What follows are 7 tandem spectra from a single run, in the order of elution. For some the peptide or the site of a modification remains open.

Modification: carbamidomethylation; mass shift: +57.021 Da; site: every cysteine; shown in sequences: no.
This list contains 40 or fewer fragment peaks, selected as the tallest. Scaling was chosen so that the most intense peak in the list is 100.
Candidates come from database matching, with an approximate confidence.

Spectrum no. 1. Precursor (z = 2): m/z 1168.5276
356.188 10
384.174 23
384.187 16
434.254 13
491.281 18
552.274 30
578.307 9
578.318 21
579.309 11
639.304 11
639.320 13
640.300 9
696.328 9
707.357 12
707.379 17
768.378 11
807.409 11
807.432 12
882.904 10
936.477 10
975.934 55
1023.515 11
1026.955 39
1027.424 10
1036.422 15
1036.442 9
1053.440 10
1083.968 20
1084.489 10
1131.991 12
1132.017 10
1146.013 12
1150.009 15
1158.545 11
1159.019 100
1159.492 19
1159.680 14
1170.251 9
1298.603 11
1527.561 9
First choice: APNTPASGGNGDGSMSQTQSGSTVK, tentative, 40%
Neutral mass: 2335.041 Da
Peak identities: 434.254 is y4, 491.281 is y5, 578.318 is y6, 807.409 is y8, 1084.489 is y23(2+), 384.187 is b4, 552.274 is b6, 639.304 is b7, 696.328 is b8, 640.300 is y13-18(2+)

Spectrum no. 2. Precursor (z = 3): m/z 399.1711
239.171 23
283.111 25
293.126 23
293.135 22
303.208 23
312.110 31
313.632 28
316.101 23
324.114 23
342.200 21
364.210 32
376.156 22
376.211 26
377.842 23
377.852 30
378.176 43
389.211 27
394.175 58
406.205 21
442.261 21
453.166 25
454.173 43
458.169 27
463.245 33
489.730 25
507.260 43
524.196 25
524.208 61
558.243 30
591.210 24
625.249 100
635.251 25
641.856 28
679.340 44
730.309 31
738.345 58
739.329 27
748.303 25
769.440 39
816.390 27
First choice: M[Oxidation]YFLTAHHC, firm, 99%
Share of listed intensity explained: 36%
Backbone bonds with an ion: 5 of 8
Neutral mass: 1194.491 Da
Order not fixed by the main ion series: M1-F3, H8-C9
Peak identities: 316.101 is y2, 453.166 is y3, 524.208 is y4, 625.249 is y5, 738.345 is y6, 458.169 is b3, 394.175 is b3-64, 507.260 is b4-64, 679.340 is b6-64, 283.111 is a2

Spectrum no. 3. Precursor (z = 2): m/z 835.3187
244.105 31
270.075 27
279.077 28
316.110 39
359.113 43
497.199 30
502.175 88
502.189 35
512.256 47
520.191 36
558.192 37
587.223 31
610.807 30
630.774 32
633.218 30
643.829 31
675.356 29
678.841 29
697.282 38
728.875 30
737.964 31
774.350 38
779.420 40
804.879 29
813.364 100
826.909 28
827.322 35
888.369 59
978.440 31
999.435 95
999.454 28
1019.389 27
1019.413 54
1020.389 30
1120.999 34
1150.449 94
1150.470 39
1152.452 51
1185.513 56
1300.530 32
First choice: EM[Oxidation]GWMMDTYSM[Oxidation]QK, speculative, 30% / EMGW[Oxidation]MMDTYSM[Oxidation]QK, speculative, 5%
Neutral mass: 1668.623 Da
Peak identities, assuming the first: 888.369 is y7, 1019.413 is y8, 1150.449 is y9, 697.282 is y11(2+), 520.191 is b4, 502.175 is b4-18, 587.223 is b5-64, 633.218 is b5-18

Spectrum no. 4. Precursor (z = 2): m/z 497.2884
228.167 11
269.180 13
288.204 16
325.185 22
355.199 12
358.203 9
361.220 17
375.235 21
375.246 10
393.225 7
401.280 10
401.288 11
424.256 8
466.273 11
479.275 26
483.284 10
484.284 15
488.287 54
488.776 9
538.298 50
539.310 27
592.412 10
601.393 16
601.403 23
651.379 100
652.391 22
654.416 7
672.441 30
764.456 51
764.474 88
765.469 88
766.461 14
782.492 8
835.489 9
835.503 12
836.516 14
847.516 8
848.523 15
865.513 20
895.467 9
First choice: QTLLYSIR, firm, 99%
Share of listed intensity explained: 44%
Backbone bonds with an ion: 6 of 7
Neutral mass: 992.562 Da
Order not fixed by the main ion series: I7-R8
Peak identities: 288.204 is y2, 375.235 is y3, 538.298 is y4, 651.379 is y5, 764.474 is y6, 865.513 is y7, 358.203 is y3-17, 847.516 is y7-18, 424.256 is y7-18(2+), 325.185 is b3-18, 488.287 is p-18(2+), 488.776 is p-17(2+)

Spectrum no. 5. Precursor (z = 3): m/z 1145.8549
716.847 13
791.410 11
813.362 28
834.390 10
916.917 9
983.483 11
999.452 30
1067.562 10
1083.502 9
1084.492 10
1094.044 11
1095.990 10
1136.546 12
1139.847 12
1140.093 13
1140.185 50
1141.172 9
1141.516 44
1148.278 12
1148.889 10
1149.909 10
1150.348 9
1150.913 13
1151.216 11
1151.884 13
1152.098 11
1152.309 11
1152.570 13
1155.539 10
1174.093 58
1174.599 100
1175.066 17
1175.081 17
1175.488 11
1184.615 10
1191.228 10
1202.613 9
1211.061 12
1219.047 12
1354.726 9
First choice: unknown
Neutral mass: 3434.543 Da

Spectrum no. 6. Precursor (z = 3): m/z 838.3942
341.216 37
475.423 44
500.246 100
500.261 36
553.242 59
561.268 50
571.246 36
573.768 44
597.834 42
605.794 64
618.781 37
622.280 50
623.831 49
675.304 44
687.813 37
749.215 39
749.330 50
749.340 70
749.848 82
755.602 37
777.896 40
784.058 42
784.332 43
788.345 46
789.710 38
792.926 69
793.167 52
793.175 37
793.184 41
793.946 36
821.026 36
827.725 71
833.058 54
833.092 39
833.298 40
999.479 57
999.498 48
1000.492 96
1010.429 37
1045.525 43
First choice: none found
Neutral mass: 2512.161 Da

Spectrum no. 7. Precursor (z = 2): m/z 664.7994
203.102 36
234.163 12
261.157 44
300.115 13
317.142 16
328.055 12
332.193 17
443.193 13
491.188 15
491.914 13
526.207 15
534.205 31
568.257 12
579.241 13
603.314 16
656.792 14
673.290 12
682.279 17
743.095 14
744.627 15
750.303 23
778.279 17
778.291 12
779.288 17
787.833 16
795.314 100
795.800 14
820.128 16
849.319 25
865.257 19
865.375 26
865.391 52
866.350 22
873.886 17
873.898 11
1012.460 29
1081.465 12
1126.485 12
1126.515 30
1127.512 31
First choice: FLAPECFFNPS, firm, 98%
Share of listed intensity explained: 47%
Backbone bonds with an ion: 5 of 10
Neutral mass: 1327.584 Da
Order not fixed by the main ion series: F1-L2, P4-F7, P10-S11
Peak identities: 203.102 is y2, 317.142 is y3, 261.157 is b2, 332.193 is b3, 865.391 is b7, 1012.460 is b8, 1126.515 is b9, 300.115 is y3-17, 534.205 is internal PECF, 795.314 is internal PECFFN, 1127.512 is b9+i

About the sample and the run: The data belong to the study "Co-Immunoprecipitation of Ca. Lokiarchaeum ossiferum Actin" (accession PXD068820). This sample is of Candidatus Lokiarchaeum ossiferum origin. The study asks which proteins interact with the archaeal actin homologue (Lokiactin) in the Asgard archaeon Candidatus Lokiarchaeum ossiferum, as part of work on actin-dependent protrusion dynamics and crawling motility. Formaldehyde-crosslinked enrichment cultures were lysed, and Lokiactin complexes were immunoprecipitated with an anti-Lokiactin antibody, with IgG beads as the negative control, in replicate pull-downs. Proteolytic enzyme: trypsin. Note that the instrument was timsTOF HT.